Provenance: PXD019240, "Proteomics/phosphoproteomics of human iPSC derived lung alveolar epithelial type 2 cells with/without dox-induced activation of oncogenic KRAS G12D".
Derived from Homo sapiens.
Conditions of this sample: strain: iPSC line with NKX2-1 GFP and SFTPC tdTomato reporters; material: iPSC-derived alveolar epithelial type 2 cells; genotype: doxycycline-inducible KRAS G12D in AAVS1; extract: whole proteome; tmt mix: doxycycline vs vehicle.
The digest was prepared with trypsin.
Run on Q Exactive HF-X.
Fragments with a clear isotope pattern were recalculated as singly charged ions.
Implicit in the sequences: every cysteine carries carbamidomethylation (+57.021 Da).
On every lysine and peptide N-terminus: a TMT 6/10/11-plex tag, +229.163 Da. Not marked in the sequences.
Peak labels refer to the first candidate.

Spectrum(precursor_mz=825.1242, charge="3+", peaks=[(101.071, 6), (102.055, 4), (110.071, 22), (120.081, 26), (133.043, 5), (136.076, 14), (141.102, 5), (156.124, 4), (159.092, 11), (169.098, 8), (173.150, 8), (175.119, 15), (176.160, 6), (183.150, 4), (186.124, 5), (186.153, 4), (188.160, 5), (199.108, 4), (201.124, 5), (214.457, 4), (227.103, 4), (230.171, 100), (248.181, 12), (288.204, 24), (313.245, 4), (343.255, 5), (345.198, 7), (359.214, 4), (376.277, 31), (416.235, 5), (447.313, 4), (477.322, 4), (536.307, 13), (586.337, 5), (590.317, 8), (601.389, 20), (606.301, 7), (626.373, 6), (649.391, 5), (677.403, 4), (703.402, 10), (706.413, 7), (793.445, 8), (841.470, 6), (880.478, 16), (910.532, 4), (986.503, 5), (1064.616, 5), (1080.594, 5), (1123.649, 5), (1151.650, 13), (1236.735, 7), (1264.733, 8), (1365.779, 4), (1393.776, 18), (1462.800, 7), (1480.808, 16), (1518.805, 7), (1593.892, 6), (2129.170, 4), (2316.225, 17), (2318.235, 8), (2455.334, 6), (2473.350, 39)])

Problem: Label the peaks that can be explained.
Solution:
376.277,y1
536.307,y2
649.391,y3
706.413,y4
793.445,y5
880.478,y6
1080.594,y8
2129.170,y15
345.198,b1
1064.616,b5
1151.650,b6
1264.733,b7
1393.776,b8
1480.808,b9
1593.892,b10
1462.800,b9-H2O
1123.649,a6
1236.735,a7
1365.779,a8
2473.350,parent
101.071,immonium Q
102.055,immonium E
120.081,immonium F
133.043,immonium C(cam)
230.171,whole tag

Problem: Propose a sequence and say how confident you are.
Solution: DSFKQSLESLSSGLCK
Probability correct: 99%
Not ruled out: none